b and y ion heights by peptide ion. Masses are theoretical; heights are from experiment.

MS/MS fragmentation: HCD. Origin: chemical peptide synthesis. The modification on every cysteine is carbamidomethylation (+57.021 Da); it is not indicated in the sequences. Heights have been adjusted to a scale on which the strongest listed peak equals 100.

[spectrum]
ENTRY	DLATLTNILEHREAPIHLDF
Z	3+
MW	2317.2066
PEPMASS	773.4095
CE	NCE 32
166.086 (21) y1; 229.118 (100) b2; 281.113 (6) y2; 300.155 (32) b3; 394.197 (3) y3; 401.203 (17) b4; 531.256 (25) y4; 549.291 (3) y9++
617.820 (8) y10++; 682.341 (6) y11++; 738.883 (10) y12++; 741.393 (14) y6; 789.418 (5) b14++; 795.425 (8) y13++; 812.430 (6) y7; 852.447 (17) y14++
894.486 (13) b16++; 902.971 (67) y15++; 959.513 (36) y16++; 963.016 (17) b17++; 1010.037 (37) y17++; 1045.555 (39) y18++; 1234.633 (5) y10; 1363.675 (3) y11

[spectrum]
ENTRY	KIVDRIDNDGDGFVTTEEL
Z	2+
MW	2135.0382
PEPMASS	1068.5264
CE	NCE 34
132.102 (49) y1; 242.186 (9) b2; 261.145 (17) y2; 341.255 (11) b3; 456.282 (9) b4; 612.383 (43) b5; 621.310 (26) b11++; 649.820 (22) b12++
723.355 (32) b13++; 725.467 (14) b6; 840.494 (100) b7; 954.537 (13) b8; 1069.564 (68) b9

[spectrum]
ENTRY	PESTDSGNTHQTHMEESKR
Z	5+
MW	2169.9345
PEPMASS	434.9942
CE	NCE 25
175.119 (10) y1; 195.627 (29) y3++; 227.103 (20) b2; 306.148 (3) y7+++; 314.135 (13) b3; 390.189 (12) y6++; 390.246 (3) y3; 415.182 (23) b4
461.886 (33) y11+++; 499.900 (28) y12+++; 509.243 (6) y8++; 518.907 (78) y13+++; 530.209 (41) b5; 547.918 (100) y14+++; 573.272 (7) y9++; 586.260 (30) y15+++
619.943 (7) y16+++; 641.802 (13) y10++; 648.331 (6) y5; 674.263 (4) b7; 692.325 (6) y11++; 779.372 (7) y6

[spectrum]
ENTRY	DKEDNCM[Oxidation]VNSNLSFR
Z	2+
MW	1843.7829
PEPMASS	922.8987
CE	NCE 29
175.119 (27) y1; 244.129 (25) b2; 322.187 (17) y2; 373.172 (28) b3; 409.219 (53) y3; 488.199 (41) b4; 522.303 (21) y4; 602.242 (12) b5
636.346 (20) y5; 723.378 (42) y6; 762.272 (11) b6; 837.421 (100) y7; 865.385 (35) y14++; 909.308 (7) b7; 936.490 (52) y8; 1008.376 (13) b8
1083.525 (30) y9; 1122.419 (7) b9; 1209.451 (6) b10; 1243.556 (27) y10; 1357.599 (35) y11; 1472.626 (34) y12; 1601.668 (21) y13

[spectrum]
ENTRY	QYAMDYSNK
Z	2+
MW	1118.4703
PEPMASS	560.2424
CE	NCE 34
147.113 (28) y1; 261.156 (50) y2; 292.129 (11) b2; 348.188 (59) y3; 363.166 (11) b3; 379.163 (3) y6++; 511.251 (77) y4; 626.278 (100) y5
757.319 (60) y6; 828.356 (76) y7; 973.372 (2) b8; 991.419 (7) y8

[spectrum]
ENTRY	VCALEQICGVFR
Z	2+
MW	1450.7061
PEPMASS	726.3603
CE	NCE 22
175.119 (17) y1; 260.106 (85) b2; 322.187 (55) y2; 331.143 (83) b3; 421.256 (6) y3; 444.228 (48) b4; 478.277 (46) y4; 504.750 (1) y8++
561.292 (6) y9++; 573.270 (38) b5; 596.811 (10) y10++; 638.308 (95) y5; 676.826 (48) y11++; 701.329 (30) b6; 751.392 (50) y6; 814.413 (44) b7
879.451 (75) y7; 974.443 (18) b8; 1008.493 (100) y8; 1031.465 (6) b9; 1121.577 (53) y9; 1130.533 (29) b10; 1192.614 (93) y10; 1277.602 (8) b11

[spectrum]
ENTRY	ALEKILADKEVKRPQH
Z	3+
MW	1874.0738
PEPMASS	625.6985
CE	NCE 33
156.077 (93) y1; 185.128 (68) b2; 284.135 (2) y2; 314.171 (15) b3; 333.196 (3) y5++; 381.188 (23) y3; 382.730 (17) y6++; 442.266 (12) b4
447.251 (7) y7++; 511.299 (61) y8++; 555.350 (31) b5; 556.322 (15) b10++; 568.812 (19) y9++; 604.331 (47) y10++; 605.856 (2) b11++; 660.873 (100) y11++
665.384 (51) y5; 668.434 (11) b6; 669.903 (2) b12++; 717.415 (95) y12++; 739.471 (9) b7; 747.954 (6) b13++; 764.453 (54) y6; 781.462 (63) y13++
796.480 (2) b14++; 845.984 (68) y14++; 854.498 (14) b8; 860.509 (10) b15++; 893.495 (45) y7; 902.526 (3) y15++; 1021.590 (16) y8; 1111.636 (2) b10
1136.617 (11) y9; 1207.654 (15) y10; 1320.738 (6) y11

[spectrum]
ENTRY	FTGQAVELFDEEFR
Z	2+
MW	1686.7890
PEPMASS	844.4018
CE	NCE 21
175.119 (6) y1; 249.123 (19) b2; 322.187 (10) y2; 434.203 (26) b4; 451.230 (8) y3; 505.241 (29) b5; 580.273 (10) y4; 604.309 (39) b6
691.833 (5) y11++; 695.299 (31) y5; 720.344 (27) y12++; 733.352 (17) b7; 770.868 (10) y13++; 842.368 (52) y6; 846.436 (19) b8; 955.452 (44) y7
993.504 (10) b9; 1084.495 (100) y8; 1108.531 (4) b10; 1183.563 (58) y9; 1237.573 (3) b11; 1254.600 (47) y10; 1366.616 (4) b12; 1382.659 (4) y11
1439.680 (15) y12